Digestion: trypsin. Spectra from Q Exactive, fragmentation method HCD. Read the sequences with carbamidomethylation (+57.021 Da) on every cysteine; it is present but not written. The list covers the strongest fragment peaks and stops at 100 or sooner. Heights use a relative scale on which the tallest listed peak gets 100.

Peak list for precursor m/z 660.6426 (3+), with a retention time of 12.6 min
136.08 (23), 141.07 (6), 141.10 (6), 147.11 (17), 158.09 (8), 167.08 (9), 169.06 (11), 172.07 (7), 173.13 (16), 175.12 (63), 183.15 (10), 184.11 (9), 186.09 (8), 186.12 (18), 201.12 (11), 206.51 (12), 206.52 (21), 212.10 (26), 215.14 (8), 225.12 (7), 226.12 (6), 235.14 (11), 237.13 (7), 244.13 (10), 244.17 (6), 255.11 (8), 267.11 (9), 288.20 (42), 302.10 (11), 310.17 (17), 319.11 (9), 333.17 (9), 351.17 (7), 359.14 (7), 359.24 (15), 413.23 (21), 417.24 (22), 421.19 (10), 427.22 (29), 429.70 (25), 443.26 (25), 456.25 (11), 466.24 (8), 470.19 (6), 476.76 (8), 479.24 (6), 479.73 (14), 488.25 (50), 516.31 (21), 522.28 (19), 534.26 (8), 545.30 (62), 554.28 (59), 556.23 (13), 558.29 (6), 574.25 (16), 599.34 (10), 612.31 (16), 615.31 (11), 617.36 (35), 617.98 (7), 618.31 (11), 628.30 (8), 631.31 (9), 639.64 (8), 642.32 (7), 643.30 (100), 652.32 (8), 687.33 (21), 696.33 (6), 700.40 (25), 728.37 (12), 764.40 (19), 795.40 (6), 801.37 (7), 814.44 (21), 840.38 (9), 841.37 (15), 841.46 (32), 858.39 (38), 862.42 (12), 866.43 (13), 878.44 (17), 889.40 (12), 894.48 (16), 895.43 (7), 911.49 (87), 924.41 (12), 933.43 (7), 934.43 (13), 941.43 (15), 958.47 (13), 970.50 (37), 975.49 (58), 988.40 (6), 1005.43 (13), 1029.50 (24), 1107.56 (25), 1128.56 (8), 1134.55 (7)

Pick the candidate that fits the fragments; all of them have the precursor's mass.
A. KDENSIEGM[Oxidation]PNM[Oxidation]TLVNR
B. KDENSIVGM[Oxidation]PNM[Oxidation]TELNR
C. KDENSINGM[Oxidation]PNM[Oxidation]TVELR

Answer: C, KDENSINGM[Oxidation]PNM[Oxidation]TVELR.

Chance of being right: 99%
Peak identities: y1-NH3 at 158.09 | y1 at 175.12 | b2-H2O at 226.12 | b2 at 244.13 | y2 at 288.20 | internal-NGM[Oxidation] at 319.11 | internal-M[Oxidation]PN at 359.14 | y3 at 417.24 | b8-NH3 2+ at 421.19 | b8 2+ at 429.70 | y8-CH4SO 2+ at 456.25 | b4-NH3 at 470.19 | y8-H2O 2+ at 479.24 | y8-NH3 2+ at 479.73 | y8 2+ at 488.25 | y4 at 516.31 | b5-H2O at 556.23 | b5 at 574.25 | y5 at 617.36 | b6 at 687.33 | y6-CH4SO at 700.40 | y6 at 764.40 | b7 at 801.37 | y7-CH4SO at 814.44 | b8-H2O at 840.38 | b8-NH3 at 841.37 | b8 at 858.39 | y7 at 878.44 | y8-CH4SO at 911.49 | b9-CH4SO at 941.43 | y8-NH3 at 958.47 | y8 at 975.49 | b9-NH3 at 988.40 | b9 at 1005.43